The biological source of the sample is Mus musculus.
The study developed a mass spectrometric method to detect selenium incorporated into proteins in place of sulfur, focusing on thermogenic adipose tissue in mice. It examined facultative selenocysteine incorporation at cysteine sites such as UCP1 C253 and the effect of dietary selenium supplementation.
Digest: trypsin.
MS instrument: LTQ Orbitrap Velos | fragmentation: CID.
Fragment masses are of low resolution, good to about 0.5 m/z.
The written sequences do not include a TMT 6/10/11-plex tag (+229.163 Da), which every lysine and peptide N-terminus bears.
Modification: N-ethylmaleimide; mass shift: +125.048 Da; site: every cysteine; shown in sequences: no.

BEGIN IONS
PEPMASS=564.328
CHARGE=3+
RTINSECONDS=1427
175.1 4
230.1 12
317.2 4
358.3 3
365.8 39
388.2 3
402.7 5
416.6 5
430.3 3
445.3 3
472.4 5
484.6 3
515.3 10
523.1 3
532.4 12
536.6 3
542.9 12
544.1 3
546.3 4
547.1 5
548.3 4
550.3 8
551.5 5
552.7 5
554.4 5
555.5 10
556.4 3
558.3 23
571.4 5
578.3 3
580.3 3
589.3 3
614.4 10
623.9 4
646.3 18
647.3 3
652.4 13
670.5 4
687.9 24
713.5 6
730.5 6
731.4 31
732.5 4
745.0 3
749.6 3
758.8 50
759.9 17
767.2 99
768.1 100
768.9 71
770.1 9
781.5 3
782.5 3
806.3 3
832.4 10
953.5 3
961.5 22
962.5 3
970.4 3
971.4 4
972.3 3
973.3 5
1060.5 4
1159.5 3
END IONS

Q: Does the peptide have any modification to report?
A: Negative.

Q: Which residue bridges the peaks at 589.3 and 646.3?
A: Gap: 57.0 | Match: glycine (G) | Residue mass: 57.0

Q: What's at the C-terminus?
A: That is arginine (R).

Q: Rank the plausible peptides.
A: SAGSGGWEVVKR [high, 99%]

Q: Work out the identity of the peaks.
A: b11^2 at 758.8 | y4^2 at 365.8 | y11^2 at 687.9 | precursor-18^3 at 558.3 | b8 at 961.5 | b6 at 646.3 | y10^2 at 652.4 | y7-18^2 at 542.9 | y2 at 532.4 | y2-17 or b4-17 at 515.3 | b7 at 832.4 | y3-17 at 614.4 | y4-17 at 713.5 | y4 at 730.5 | b9 at 1060.5 | y1 at 175.1 | y9^2 at 623.9 | b1 at 317.2 | b6 iso1 at 647.3 | b8 iso1 at 962.5 | b2 at 388.2 | b3 at 445.3 | b10 at 1159.5 | b5 at 589.3 | y5^2 at 430.3